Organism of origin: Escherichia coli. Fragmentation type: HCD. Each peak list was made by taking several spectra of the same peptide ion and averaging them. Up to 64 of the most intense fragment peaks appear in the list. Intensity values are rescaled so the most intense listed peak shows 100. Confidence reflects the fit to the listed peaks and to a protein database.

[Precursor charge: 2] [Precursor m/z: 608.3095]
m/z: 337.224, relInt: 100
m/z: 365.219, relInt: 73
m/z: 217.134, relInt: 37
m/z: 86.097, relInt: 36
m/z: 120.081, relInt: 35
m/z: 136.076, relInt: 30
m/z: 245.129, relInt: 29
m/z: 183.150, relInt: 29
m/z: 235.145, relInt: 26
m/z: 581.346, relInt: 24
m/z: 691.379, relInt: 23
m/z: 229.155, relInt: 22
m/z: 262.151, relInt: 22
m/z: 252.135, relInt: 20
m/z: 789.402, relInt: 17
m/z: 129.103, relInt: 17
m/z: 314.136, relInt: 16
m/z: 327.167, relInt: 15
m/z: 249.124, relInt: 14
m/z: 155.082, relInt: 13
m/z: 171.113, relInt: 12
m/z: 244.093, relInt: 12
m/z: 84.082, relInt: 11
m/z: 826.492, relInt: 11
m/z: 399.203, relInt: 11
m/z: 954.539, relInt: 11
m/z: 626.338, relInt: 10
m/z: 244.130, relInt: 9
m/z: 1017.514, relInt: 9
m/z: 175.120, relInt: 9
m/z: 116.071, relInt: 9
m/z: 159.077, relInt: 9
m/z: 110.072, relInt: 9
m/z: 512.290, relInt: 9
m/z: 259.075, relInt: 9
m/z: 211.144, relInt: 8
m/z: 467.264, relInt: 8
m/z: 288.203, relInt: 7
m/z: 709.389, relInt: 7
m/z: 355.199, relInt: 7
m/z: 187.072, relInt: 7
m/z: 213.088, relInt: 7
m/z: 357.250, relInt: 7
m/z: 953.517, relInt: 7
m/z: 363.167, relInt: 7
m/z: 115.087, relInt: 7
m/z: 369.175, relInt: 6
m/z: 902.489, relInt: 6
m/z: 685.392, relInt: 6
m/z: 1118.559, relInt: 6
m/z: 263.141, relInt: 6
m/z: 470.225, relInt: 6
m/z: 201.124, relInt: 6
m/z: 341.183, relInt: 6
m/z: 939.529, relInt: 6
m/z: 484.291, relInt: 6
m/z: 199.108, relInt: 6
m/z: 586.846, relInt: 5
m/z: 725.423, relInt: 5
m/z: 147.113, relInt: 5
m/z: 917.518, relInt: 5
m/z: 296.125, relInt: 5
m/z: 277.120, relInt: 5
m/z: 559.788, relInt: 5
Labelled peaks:
175.120: y1 +R
626.338: y5
789.402: y6 +Y
902.489: y7 +I
1017.514: y8 +D
1118.559: y9 +T
559.788: y9^2
199.108: b2 +PT
314.136: b3 +D
296.125: b3-H2O
171.113: a2
86.097: immonium L/I
110.072: immonium H
136.076: immonium Y
Proposed peptide: PTDIYSHQVR
Estimated confidence: firm
Not ruled out: n/a
Mods: none
From protein: Stringent starvation protein A (sspA, P0ACA3)
Location: 17-26
Taxon: Escherichia coli
Residues the ladder does not order: S6-V9